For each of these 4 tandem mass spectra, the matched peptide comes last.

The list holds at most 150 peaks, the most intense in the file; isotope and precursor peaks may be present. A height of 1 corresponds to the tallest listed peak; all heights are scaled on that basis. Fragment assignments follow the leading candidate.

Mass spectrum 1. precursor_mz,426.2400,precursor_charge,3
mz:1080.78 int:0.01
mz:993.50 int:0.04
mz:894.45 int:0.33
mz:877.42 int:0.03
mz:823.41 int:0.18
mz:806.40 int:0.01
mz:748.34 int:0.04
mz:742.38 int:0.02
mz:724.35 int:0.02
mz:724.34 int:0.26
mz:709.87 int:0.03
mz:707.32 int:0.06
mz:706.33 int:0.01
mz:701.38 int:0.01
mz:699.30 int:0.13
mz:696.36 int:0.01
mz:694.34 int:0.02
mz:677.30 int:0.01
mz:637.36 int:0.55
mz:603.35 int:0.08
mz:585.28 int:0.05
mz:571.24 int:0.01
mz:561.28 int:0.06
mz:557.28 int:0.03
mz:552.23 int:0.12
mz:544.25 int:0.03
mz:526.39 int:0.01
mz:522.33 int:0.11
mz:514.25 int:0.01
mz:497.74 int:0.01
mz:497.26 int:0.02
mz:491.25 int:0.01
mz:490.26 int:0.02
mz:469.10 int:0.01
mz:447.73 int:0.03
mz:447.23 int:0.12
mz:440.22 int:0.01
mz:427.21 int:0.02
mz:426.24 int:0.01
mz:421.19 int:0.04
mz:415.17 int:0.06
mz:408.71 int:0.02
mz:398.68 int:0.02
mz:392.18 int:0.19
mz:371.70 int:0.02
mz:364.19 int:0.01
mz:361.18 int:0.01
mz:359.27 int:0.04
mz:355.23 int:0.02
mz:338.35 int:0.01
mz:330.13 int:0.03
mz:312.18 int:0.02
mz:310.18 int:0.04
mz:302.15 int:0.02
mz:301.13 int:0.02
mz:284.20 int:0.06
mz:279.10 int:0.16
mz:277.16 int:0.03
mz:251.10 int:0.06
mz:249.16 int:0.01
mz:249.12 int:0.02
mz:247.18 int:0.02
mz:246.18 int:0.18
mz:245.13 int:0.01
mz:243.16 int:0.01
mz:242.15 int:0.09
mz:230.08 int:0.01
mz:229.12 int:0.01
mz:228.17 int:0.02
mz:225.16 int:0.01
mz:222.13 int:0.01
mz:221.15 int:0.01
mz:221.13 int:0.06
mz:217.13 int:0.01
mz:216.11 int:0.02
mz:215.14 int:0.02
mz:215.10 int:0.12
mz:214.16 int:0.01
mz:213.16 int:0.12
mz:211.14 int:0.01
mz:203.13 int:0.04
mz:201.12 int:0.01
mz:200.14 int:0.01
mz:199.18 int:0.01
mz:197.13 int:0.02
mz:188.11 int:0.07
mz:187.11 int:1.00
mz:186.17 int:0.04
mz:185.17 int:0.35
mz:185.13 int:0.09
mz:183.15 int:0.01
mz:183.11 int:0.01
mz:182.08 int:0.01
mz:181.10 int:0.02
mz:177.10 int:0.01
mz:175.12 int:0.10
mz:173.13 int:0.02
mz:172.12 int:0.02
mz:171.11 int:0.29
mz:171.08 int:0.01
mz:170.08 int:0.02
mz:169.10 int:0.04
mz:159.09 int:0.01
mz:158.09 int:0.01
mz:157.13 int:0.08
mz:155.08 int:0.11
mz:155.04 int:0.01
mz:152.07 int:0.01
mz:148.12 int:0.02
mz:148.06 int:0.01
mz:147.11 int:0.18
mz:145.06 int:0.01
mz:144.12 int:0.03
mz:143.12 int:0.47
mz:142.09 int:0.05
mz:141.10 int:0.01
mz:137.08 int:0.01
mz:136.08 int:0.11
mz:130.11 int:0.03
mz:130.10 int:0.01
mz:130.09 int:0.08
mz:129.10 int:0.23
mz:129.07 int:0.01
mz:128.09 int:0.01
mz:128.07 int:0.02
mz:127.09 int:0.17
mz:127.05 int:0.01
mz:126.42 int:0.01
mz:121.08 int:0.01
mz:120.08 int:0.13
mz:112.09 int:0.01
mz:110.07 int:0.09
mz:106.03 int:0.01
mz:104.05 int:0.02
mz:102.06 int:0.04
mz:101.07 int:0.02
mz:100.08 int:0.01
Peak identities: 185.17 is a2, 894.45 is y7, 724.34 is y5, 129.10 is y1-H2O, 823.41 is y6, 147.11 is y1, 213.16 is b2, 447.23 is y3, 136.08 is Imm-Y, 110.07 is Imm-H, 242.15 is internal AVA, 130.09 is y1-NH3, 284.20 is b3, 415.17 is internal YNH, 561.28 is y4, 707.32 is y5-NH3, 186.17 is a2 iso1, 310.18 is y2, 877.42 is y7-NH3, 544.25 is y4-NH3, 130.11 is y1-H2O iso1, 497.26 is y8++, 355.23 is internal LAVA, 148.12 is y1 iso1, 426.24 is precursor+++, 214.16 is b2 iso1, 243.16 is internal AVA iso1, 137.08 is Imm-Y iso1
Top hit: VLAVAVYNHYK (99%)
Neutral mass: 1275.698 Da

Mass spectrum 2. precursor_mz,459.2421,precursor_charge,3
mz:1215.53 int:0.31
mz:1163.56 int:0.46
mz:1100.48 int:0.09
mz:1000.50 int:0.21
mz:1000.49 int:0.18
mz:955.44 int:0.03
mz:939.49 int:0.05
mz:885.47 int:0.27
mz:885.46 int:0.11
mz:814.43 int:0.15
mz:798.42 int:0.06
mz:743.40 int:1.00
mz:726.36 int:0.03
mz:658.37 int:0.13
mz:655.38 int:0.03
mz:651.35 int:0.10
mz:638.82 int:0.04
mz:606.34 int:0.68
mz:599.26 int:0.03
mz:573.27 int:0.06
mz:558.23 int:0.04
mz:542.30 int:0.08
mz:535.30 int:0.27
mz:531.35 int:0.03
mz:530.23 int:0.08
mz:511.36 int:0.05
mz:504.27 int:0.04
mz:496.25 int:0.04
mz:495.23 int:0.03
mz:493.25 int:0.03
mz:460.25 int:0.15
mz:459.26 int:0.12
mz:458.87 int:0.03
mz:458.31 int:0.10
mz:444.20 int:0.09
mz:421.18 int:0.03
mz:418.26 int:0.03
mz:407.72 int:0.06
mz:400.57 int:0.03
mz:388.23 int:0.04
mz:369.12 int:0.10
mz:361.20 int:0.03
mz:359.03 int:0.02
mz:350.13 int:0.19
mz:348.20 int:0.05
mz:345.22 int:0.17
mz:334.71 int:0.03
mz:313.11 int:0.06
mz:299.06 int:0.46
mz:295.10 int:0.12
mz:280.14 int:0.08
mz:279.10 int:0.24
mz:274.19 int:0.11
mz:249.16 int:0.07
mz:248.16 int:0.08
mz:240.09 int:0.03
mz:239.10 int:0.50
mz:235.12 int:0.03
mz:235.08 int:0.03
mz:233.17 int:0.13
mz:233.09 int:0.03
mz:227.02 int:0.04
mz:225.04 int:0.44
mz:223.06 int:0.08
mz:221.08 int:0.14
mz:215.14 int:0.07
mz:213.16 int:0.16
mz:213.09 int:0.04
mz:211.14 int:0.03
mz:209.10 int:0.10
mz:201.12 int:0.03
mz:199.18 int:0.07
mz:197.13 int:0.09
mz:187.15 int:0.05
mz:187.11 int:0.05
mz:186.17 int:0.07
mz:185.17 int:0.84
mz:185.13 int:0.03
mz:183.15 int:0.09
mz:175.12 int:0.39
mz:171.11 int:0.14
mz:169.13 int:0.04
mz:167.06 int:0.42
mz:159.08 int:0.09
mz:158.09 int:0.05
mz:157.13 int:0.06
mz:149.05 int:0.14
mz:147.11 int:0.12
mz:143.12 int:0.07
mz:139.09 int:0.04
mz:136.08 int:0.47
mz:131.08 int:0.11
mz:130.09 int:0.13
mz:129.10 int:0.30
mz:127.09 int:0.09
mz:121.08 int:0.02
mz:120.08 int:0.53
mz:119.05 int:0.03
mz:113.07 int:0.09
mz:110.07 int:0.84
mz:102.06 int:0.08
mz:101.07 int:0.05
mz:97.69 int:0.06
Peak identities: 743.40 is y6, 110.07 is Imm-H, 185.17 is a2, 606.34 is y5, 120.08 is Imm-F, 136.08 is Imm-Y, 1163.56 is y10, 175.12 is y1, 885.47 is y8, 535.30 is y4, 279.10 is internal YD, 1000.50 is y9, 350.13 is internal YDA, 213.16 is b2, 814.43 is y7, 274.19 is y2, 209.10 is internal AH, 280.14 is internal AAH, 186.17 is a2 iso1, 407.72 is y7++, 158.09 is y1-NH3, 388.23 is y3, 638.82 is y11++, 726.36 is y6-NH3, 121.08 is Imm-F iso1
Top hit: VIYDAAHAFNVR (99%)
Neutral mass: 1374.704 Da

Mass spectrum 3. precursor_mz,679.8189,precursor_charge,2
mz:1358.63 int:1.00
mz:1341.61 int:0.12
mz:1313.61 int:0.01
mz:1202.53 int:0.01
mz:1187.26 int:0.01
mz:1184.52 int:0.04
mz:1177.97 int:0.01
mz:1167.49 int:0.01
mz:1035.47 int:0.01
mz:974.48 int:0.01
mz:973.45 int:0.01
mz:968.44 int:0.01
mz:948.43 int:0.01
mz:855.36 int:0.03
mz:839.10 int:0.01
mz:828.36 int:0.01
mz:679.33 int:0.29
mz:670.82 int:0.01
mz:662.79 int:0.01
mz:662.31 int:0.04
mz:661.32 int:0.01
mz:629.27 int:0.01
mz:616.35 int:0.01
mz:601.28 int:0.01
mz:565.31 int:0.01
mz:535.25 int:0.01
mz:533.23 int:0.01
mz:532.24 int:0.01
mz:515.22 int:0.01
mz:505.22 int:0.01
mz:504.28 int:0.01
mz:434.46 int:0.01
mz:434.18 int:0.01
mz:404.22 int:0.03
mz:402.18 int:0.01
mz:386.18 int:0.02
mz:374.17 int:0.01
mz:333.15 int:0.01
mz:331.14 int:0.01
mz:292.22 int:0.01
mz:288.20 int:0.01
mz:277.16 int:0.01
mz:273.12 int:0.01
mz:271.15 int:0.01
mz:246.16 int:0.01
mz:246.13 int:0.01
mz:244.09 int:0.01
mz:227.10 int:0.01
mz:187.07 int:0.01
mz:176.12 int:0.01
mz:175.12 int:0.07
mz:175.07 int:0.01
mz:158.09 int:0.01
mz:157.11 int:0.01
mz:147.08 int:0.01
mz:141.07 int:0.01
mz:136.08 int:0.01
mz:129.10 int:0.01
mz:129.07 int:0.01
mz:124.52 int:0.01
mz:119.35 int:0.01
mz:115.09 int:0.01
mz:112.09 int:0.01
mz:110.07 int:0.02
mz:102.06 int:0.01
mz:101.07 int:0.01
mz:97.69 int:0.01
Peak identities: 1358.63 is precursor, 175.12 is y1, 1184.52 is b10, 855.36 is b7, 386.18 is b3, 973.45 is y8, 629.27 is b5, 102.06 is Imm-E, 1202.53 is y10, 515.22 is b4, 670.82 is precursor-H2O++, 1167.49 is b10-NH3, 504.28 is y4, 157.11 is y1-H2O, 158.09 is y1-NH3, 968.44 is b8, 176.12 is y1 iso1, 374.17 is y3-NH3, 112.09 is Imm-R-NH3, 273.12 is y2-NH3, 271.15 is b2, 535.25 is b9++
Top hit: RNDENPEITDR (90%)
Neutral mass: 1357.623 Da

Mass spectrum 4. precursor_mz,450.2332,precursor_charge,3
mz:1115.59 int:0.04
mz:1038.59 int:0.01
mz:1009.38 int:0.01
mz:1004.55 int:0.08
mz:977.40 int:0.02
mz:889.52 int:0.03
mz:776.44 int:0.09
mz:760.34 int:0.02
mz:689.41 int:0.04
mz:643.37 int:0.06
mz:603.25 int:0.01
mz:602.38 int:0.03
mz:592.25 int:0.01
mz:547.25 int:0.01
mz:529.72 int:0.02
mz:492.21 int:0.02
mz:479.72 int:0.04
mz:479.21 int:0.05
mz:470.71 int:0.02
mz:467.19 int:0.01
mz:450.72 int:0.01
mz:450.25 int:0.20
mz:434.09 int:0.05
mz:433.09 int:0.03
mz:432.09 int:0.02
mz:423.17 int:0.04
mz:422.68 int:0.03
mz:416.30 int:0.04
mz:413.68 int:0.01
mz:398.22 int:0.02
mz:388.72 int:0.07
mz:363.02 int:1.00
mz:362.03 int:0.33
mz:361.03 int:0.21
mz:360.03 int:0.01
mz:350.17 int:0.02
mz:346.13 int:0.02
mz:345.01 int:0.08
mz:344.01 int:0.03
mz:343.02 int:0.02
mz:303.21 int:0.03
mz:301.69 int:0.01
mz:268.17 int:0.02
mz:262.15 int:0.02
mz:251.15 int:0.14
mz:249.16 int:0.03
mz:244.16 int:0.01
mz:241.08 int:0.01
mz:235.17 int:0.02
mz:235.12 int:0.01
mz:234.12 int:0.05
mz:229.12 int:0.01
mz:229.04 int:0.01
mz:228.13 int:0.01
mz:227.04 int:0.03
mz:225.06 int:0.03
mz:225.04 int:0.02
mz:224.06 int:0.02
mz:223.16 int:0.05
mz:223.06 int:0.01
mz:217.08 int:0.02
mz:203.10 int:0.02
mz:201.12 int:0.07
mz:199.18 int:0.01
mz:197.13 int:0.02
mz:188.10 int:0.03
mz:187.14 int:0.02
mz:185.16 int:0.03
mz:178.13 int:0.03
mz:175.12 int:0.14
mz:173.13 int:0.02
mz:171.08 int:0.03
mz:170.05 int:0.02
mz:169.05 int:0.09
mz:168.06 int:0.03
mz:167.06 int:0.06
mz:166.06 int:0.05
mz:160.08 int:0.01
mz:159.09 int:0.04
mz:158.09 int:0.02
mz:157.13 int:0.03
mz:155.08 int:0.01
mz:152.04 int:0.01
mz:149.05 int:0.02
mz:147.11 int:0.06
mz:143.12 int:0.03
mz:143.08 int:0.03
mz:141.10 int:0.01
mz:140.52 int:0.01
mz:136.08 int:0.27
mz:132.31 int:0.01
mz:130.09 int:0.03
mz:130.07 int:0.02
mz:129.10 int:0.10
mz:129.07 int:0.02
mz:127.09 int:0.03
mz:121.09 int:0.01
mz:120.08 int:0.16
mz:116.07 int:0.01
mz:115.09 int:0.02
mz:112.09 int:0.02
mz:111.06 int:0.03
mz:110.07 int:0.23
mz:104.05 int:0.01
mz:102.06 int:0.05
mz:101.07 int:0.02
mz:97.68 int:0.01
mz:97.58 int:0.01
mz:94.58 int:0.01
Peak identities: 175.12 is y1, 776.44 is y6, 1004.55 is y8, 388.72 is y6++, 102.06 is Imm-E, 1115.59 is y9-H2O, 159.09 is Imm-W, 416.30 is y3, 689.41 is y5, 889.52 is y7, 303.21 is y2, 188.10 is a2, 602.38 is y4, 158.09 is y1-NH3, 112.09 is Imm-R-NH3, 301.69 is y4++
Top hit: NTEDLSSWLKR (90%)
Neutral mass: 1347.678 Da

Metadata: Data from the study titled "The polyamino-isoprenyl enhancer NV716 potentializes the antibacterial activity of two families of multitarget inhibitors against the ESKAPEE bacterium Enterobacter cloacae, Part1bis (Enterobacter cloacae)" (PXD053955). This one is from Enterobacter cloacae. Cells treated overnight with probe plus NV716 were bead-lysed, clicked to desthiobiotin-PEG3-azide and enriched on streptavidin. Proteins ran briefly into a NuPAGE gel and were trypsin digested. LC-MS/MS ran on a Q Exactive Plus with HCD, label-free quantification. The proteins underwent trypsin digestion. Instrument = Q Exactive Plus. Fragment m/z values are singly charged equivalents where a charge could be assigned, and as recorded otherwise.